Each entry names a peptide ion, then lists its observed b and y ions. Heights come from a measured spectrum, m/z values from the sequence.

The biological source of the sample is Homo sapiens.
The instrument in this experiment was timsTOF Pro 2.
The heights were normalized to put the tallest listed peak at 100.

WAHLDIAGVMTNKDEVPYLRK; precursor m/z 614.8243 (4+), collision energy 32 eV
    {303.214, 10.2%} <y2>
    {338.711, 22.9%} <y5 2+>
    {395.183, 28.7%} <b3>
    {404.211, 14.3%} <b7 2+>
    {416.298, 22.3%} <y3>
    {432.722, 17.4%} <b8 2+>
    {508.267, 16.2%} <b4>
    {574.327, 19.3%} <y9 2+>
    {579.361, 30.6%} <y4>
    {623.294, 12.8%} <b5>
    {631.349, 15.7%} <y10 2+>
    {676.414, 100.0%} <y5>
    {681.872, 13.1%} <y11 2+>
    {719.369, 9.1%} <b13 2+>
    {736.378, 28.5%} <b6>
    {747.393, 22.7%} <y12 2+>
    {775.482, 6.7%} <y6>
    {776.882, 27.1%} <b14 2+>
    {807.415, 5.8%} <b7>
    {825.438, 21.4%} <y14 2+>
    {841.404, 14.3%} <b15 2+>
    {860.956, 13.5%} <y15 2+>
    {864.436, 11.1%} <b8>
    {890.938, 11.9%} <b16 2+>
    {904.525, 21.8%} <y7>
    {963.505, 18.6%} <b9>
    {975.012, 18.6%} <y17 2+>
    {1019.552, 13.0%} <y8>
    {1031.554, 9.2%} <y18 2+>
    {1077.538, 5.5%} <b19 2+>
    {1094.545, 7.1%} <b10>
    {1195.593, 7.3%} <b11>
    {1261.690, 4.6%} <y10>
    {1437.731, 5.7%} <b13>

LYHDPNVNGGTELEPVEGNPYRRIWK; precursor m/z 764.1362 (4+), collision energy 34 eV
    {626.293, 51.7%} <b5>
    {740.336, 36.7%} <b6>
    {757.915, 9.2%} <y12 2+>
    {822.436, 93.3%} <y13 2+>
    {839.405, 80.8%} <b7>
    {943.500, 98.3%} <y15 2+>
    {953.448, 100.0%} <b8>
    {1108.066, 85.8%} <y19 2+>

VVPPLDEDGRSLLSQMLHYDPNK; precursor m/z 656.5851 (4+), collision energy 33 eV
    {261.156, 49.0%} <y2>
    {296.197, 51.0%} <b3>
    {358.208, 86.5%} <y3>
    {583.296, 87.1%} <b11 2+>
    {636.299, 84.5%} <y5>
    {673.332, 100.0%} <y11 2+>
    {773.358, 80.0%} <y6>
    {773.390, 71.6%} <y13 2+>
    {886.442, 54.2%} <y7>
    {925.988, 52.9%} <b17 2+>
    {1001.986, 78.1%} <y17 2+>
    {1017.482, 29.7%} <y8>
    {1059.500, 45.2%} <y18 2+>
    {1078.553, 27.1%} <b10>
    {1116.042, 36.1%} <y19 2+>
    {1164.568, 78.7%} <y20 2+>
    {1165.585, 39.4%} <b11>

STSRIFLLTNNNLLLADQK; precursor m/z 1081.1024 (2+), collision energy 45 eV
    {687.404, 100.0%} <y6>
    {918.541, 75.0%} <b8>
    {1142.616, 48.9%} <y10>
    {1243.664, 37.0%} <y11>
    {1587.885, 35.9%} <b14>

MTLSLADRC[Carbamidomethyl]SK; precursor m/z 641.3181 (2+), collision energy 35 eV
    {233.095, 65.8%} <b2>
    {234.145, 37.6%} <y2>
    {346.180, 25.2%} <b3>
    {394.175, 44.6%} <y3>
    {546.296, 37.6%} <b5>
    {550.277, 57.9%} <y4>
    {617.333, 58.9%} <b6>
    {665.304, 100.0%} <y5>
    {732.360, 4.5%} <b7>
    {736.341, 80.2%} <y6>
    {849.425, 62.9%} <y7>
    {888.461, 43.6%} <b8>
    {936.457, 78.2%} <y8>
    {1048.491, 49.0%} <b9>
    {1049.541, 33.7%} <y9>
    {1135.523, 49.5%} <b10>
    {1150.589, 77.2%} <y10>

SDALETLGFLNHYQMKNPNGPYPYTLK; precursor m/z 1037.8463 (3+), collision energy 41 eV
    {387.187, 97.9%} <b4>
    {516.230, 37.7%} <b5>
    {575.301, 91.8%} <y10 2+>
    {730.362, 54.8%} <b7>
    {907.451, 47.9%} <y15 2+>
    {981.973, 38.4%} <b17 2+>
    {1033.002, 100.0%} <y17 2+>
    {1047.536, 61.6%} <b10>
    {1089.544, 36.3%} <y18 2+>
    {1116.031, 56.8%} <b20 2+>
    {1149.594, 24.7%} <y10>
    {1163.078, 53.4%} <y19 2+>
    {1248.131, 38.4%} <y21 2+>
    {1363.176, 47.3%} <y23 2+>
    {1376.147, 66.5%} <b24 2+>

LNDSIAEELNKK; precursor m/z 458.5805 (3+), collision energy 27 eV
    {228.134, 73.4%} <b2>
    {343.161, 58.9%} <b3>
    {380.714, 100.0%} <y6 2+>
    {472.774, 28.9%} <y8 2+>
    {502.335, 31.8%} <y4>
    {516.290, 68.8%} <y9 2+>
    {573.804, 63.0%} <y10 2+>
    {630.825, 73.4%} <y11 2+>
    {631.377, 46.8%} <y5>
    {760.420, 33.0%} <y6>
    {831.457, 91.9%} <y7>
    {1031.573, 40.5%} <y9>

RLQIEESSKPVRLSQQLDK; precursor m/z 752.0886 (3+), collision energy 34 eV
    {375.224, 51.4%} <y3>
    {592.343, 100.0%} <y10 2+>
    {640.378, 47.4%} <b5>
    {743.423, 82.9%} <y13 2+>
    {769.420, 38.9%} <b6>
    {807.944, 46.9%} <y14 2+>
    {856.452, 38.3%} <b7>
    {940.521, 60.0%} <b16 2+>
    {943.484, 43.4%} <b8>
    {1054.577, 57.7%} <b18 2+>
    {1086.627, 12.0%} <y9>
    {1183.679, 11.4%} <y10>

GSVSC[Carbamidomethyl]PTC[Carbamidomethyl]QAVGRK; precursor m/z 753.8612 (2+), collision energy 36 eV
    {331.161, 100.0%} <b4>
    {360.235, 6.6%} <y3>
    {459.304, 63.2%} <y4>
    {491.192, 21.3%} <b5>
    {530.341, 55.1%} <y5>
    {658.399, 27.2%} <y6>
    {818.430, 81.6%} <y7>
    {1016.531, 54.4%} <y9>
    {1176.561, 33.8%} <y10>
    {1263.593, 47.1%} <y11>

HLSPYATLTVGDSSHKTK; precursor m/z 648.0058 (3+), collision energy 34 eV
    {251.150, 73.4%} <b2>
    {338.182, 16.1%} <b3>
    {385.695, 84.9%} <b7 2+>
    {430.217, 100.0%} <y8 2+>
    {435.235, 24.5%} <b4>
    {479.751, 59.4%} <y9 2+>
    {492.761, 81.2%} <b9 2+>
    {513.314, 31.2%} <y4>
    {530.275, 71.9%} <y10 2+>
    {598.298, 30.7%} <b5>
    {600.346, 23.4%} <y5>
    {669.336, 38.0%} <b6>
    {687.378, 28.1%} <y6>
    {754.391, 33.9%} <y14 2+>
    {770.383, 58.8%} <b7>
    {802.405, 30.7%} <y7>
    {802.918, 69.8%} <y15 2+>
    {846.434, 25.0%} <y16 2+>
    {859.427, 90.1%} <y8>
    {883.467, 78.1%} <b8>
    {958.495, 52.1%} <y9>
    {984.515, 51.0%} <b9>
    {1059.543, 30.2%} <y10>
    {1172.627, 24.5%} <y11>
    {1344.712, 38.5%} <y13>

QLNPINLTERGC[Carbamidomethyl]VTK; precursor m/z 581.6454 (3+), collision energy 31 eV
    {248.160, 39.6%} <y2>
    {347.229, 21.1%} <y3>
    {356.193, 18.2%} <b3>
    {425.216, 26.6%} <y7 2+>
    {475.740, 34.7%} <y8 2+>
    {507.260, 18.5%} <y4>
    {532.282, 41.0%} <y9 2+>
    {589.303, 63.0%} <y10 2+>
    {645.845, 30.3%} <y11 2+>
    {694.372, 100.0%} <y12 2+>
    {720.382, 22.3%} <y6>
    {748.388, 22.0%} <b13 2+>
    {751.393, 66.5%} <y13 2+>
    {793.457, 22.3%} <b7>
    {798.912, 29.5%} <b14 2+>
    {807.935, 32.1%} <y14 2+>
    {950.472, 21.7%} <y8>
    {1063.556, 27.5%} <y9>
    {1177.599, 26.9%} <y10>
    {1290.683, 23.1%} <y11>

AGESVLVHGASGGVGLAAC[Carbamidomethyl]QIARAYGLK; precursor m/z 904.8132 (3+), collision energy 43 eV
    {258.108, 26.1%} <b3>
    {317.218, 29.6%} <y3>
    {345.140, 26.6%} <b4>
    {444.209, 19.7%} <b5>
    {480.282, 23.4%} <y4>
    {510.303, 36.8%} <y9 2+>
    {551.319, 12.7%} <y5>
    {557.293, 34.8%} <b6>
    {590.319, 26.1%} <y10 2+>
    {611.315, 28.6%} <b14 2+>
    {656.361, 46.0%} <b7>
    {661.356, 34.3%} <y12 2+>
    {707.420, 17.4%} <y6>
    {717.898, 35.8%} <y13 2+>
    {731.886, 27.9%} <b17 2+>
    {746.409, 21.1%} <y14 2+>
    {767.405, 25.1%} <b18 2+>
    {778.457, 16.4%} <y7>
    {793.420, 17.2%} <b8>
    {850.442, 2.7%} <b9>
    {891.541, 15.9%} <y8>
    {896.480, 24.9%} <y18 2+>
    {911.449, 27.6%} <b20 2+>
    {921.479, 13.4%} <b10>
    {931.999, 25.1%} <y19 2+>
    {960.510, 60.7%} <y20 2+>
    {1008.511, 14.2%} <b11>
    {1019.600, 24.9%} <y9>
    {1029.039, 100.0%} <y21 2+>
    {1078.573, 31.1%} <y22 2+>
    {1081.560, 13.2%} <b23 2+>
    {1117.079, 21.4%} <b24 2+>
    {1135.115, 13.4%} <y23 2+>
    {1179.630, 17.9%} <y10>
    {1184.650, 25.1%} <y24 2+>
    {1198.611, 33.8%} <b25 2+>
    {1221.622, 15.4%} <b14>
    {1227.121, 31.1%} <b26 2+>
    {1228.166, 40.8%} <y25 2+>
    {1250.667, 24.6%} <y11>
    {1283.663, 12.2%} <b27 2+>
    {1321.704, 10.4%} <y12>
    {1391.728, 11.2%} <b16>
    {1491.810, 5.7%} <y14>
    {1533.802, 2.2%} <b18>